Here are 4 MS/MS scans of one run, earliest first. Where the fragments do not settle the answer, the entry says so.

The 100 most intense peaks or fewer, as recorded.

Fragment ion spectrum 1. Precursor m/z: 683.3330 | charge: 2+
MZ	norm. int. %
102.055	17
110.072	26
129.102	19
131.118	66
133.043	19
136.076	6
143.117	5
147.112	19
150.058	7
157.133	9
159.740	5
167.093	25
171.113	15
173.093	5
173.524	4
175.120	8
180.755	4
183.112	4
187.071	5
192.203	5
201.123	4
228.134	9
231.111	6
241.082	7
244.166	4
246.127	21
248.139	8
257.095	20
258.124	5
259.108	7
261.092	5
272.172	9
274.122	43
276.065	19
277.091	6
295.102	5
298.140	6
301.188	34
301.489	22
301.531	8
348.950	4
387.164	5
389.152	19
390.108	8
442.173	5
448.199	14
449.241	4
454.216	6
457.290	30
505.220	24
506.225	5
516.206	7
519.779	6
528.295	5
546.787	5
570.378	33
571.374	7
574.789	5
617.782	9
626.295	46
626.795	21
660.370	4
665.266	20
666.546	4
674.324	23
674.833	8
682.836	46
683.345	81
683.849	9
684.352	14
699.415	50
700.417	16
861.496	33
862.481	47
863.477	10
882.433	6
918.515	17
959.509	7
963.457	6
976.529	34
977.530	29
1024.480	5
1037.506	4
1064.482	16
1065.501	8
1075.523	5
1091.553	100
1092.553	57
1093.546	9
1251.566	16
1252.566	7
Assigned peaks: immonium E = 102.055, y1-H2O = 129.102, immonium C(cam) = 133.043, immonium Y = 136.076, y1 = 147.112, a2 = 246.127, b2 = 274.122, internal C[+57.0215]D = 276.065, y3 = 301.188, b3 = 389.152, internal C[+57.0215]DN = 390.108, y4 = 457.290, y5 = 570.378, y10-NH3++ = 617.782, y10++ = 626.295, y10++ 13C = 626.795, precursor-NH3++ = 674.324, precursor++ = 682.836, y6 = 699.415, y6 13C = 700.417, y7 = 862.481, y7 13C = 863.477, y8-NH3 = 959.509, y8 = 976.529, y8 13C = 977.530, b8 = 1064.482, y9 = 1091.553, y9 13C = 1092.553, y10 = 1251.566, y10 13C = 1252.566
Likeliest peptide: LC[+57.0215]DNYEIRPGK isolated at M+1 (90%)
Modifications: carbamidomethylation on C2
Intensity explained: 55%
Backbone bonds with an ion: 9 of 10
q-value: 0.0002
From protein: Heteroous nuclear ribonucleoprotein R (HNRNPR, A0A8V0YGA1)
Species: Gallus gallus
Measured neutral mass: 1364.651 Da (M+1 peak)

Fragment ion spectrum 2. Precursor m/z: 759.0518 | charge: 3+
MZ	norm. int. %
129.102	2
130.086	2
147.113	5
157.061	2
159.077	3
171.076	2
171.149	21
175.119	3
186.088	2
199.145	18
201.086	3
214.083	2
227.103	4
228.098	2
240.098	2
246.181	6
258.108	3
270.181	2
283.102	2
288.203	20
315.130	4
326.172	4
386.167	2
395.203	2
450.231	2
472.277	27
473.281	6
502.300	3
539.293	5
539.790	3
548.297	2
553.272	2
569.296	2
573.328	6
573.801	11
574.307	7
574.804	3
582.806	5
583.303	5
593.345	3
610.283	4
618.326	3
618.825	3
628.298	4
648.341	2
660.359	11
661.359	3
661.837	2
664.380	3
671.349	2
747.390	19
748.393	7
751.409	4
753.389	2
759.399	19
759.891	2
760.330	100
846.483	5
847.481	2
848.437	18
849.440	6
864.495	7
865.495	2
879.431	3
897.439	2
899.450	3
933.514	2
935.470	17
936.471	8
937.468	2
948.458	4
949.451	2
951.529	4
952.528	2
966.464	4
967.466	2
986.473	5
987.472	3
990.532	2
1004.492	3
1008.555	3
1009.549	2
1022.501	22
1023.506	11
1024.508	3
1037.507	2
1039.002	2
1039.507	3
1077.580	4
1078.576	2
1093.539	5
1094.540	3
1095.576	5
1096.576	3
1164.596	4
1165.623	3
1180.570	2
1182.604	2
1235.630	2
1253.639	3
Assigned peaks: y1-H2O = 129.102, y1-NH3 = 130.086, y1 = 147.113, internal AS = 159.077, a2 = 171.149, b2 = 199.145, internal PE = 227.103, y2 = 246.181, b3 = 270.181, internal PEV = 326.172, internal ASVH = 395.203, y4 = 472.277, y4 13C = 473.281, b12-H2O++ = 539.293, b12-H2O++ 13C = 539.790, b12++ = 548.297, y5 = 573.328, b13-H2O++ = 582.806, b13-H2O++ 13C = 583.303, b6 = 593.345, b14-H2O++ = 618.326, b14-H2O++ 13C = 618.825, y6 = 660.359, y6 13C = 661.359, b15-H2O++ = 661.837, b7 = 664.380, y7 = 747.390, y7 13C = 748.393, b8 = 751.409, b9-H2O = 846.483, b9-H2O 13C = 847.481, y8 = 848.437, y8 13C = 849.440, b9 = 864.495, b9 13C = 865.495, b10-H2O = 933.514, y9 = 935.470, y9 13C = 936.471, y9 13C2 = 937.468, b10 = 951.529, b10 13C = 952.528, b11-H2O = 990.532, y10-H2O = 1004.492, b11 = 1008.555, b11 13C = 1009.549, y10 = 1022.501, y10 13C = 1023.506, y10 13C2 = 1024.508, y22++ = 1039.002, y22++ 13C = 1039.507, b12-H2O = 1077.580, b12-H2O 13C = 1078.576, y11 = 1093.539, y11 13C = 1094.540, b12 = 1095.576, b12 13C = 1096.576, b13-H2O = 1164.596, y12 = 1180.570, b13 = 1182.604, b14-H2O = 1235.630, b14 = 1253.639
Likeliest peptide: VVASVHASISGSSASSTSSTPEVK (99%)
Modifications: none
Intensity explained: 59%
Backbone bonds with an ion: 19 of 23
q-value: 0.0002
Measured neutral mass: 2274.134 Da

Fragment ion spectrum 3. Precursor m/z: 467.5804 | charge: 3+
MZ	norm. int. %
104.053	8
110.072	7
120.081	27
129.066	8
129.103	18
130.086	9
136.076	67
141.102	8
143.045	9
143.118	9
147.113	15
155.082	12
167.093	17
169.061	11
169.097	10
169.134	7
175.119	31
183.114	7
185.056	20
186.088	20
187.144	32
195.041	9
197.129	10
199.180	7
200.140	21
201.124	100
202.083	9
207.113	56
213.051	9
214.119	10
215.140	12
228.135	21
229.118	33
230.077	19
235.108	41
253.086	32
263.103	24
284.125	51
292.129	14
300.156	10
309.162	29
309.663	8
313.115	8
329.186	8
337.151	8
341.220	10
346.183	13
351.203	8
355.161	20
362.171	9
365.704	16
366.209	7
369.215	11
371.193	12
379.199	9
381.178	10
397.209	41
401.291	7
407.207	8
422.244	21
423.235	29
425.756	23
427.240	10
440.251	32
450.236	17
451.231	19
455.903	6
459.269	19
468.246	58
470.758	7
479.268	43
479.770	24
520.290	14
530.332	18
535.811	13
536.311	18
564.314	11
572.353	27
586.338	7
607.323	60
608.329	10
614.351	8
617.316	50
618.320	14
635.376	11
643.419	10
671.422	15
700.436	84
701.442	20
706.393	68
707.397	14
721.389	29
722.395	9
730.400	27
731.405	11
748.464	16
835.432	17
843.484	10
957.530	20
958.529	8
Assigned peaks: immonium H = 110.072, immonium F = 120.081, y1 = 175.119, a2 = 202.083, b2-NH3 = 213.051, b2 = 230.077, y4-H2O++ = 300.156, y4++ = 309.162, y4++ 13C = 309.663, b3-H2O = 313.115, internal INL = 341.220, y5++ = 365.704, y5++ 13C = 366.209, y6++ = 422.244, y3 = 423.235, y7-NH3++ = 470.758, y7++ = 479.268, y7++ 13C = 479.770, y8++ = 535.811, y9++ = 586.338, y4 = 617.316, y4 13C = 618.320, y5 = 730.400, y5 13C = 731.405, y6 = 843.484, y7 = 957.530, y7 13C = 958.529
Likeliest peptide: DNTINLIH[+57.0215]TFR (90%)
Modifications: carbamidomethylation on H8
Intensity explained: 24%
Backbone bonds with an ion: 8 of 10
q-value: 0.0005
Measured neutral mass: 1399.719 Da

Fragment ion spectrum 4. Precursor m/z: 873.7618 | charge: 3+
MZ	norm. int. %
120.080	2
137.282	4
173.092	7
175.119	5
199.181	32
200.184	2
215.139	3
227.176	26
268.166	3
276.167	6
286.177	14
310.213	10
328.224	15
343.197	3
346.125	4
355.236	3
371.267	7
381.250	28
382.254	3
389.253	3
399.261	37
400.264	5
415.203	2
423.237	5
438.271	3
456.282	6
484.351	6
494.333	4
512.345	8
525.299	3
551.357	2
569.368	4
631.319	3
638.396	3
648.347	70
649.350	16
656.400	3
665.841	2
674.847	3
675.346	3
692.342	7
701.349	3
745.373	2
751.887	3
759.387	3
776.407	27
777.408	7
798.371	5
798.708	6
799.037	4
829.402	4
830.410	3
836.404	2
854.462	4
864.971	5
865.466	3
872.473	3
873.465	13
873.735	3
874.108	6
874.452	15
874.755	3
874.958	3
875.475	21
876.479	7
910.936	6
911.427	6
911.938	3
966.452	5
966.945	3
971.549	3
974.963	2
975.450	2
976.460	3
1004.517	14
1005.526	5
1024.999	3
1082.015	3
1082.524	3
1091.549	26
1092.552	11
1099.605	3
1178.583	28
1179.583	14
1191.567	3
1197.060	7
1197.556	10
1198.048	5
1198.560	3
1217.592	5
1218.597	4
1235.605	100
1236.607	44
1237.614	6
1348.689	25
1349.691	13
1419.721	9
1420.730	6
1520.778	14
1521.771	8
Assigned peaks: immonium F = 120.080, y1 = 175.119, a2 = 199.181, a2 13C = 200.184, b2 = 227.176, y2 = 276.167, b3-H2O = 310.213, b3 = 328.224, internal TED = 346.125, y3 = 389.253, y7++ = 415.203, y6 = 692.342, y20+++ = 798.371, y20+++ 13C = 798.708, y20+++ 13C2 = 799.037, y7 = 829.402, y7 13C = 830.410, y15++ = 910.936, y16-NH3++ = 966.452, y16++ = 974.963, y8 = 976.460, y18++ = 1082.015, y18++ 13C = 1082.524, y10 = 1191.567, y20++ = 1197.060, y20++ 13C = 1197.556, y20++ 13C2 = 1198.048
Likeliest peptide: LITEDVQGK[+57.0215]NC[+57.0215]LTNFHGMDLTR (70%)
Measured neutral mass: 2618.264 Da

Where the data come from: Sample details: organism: Gallus gallus; fraction: high-pH fraction 7. Enzymatic digestion was performed using trypsin. Which instrument and fragmentation? Q Exactive and HCD.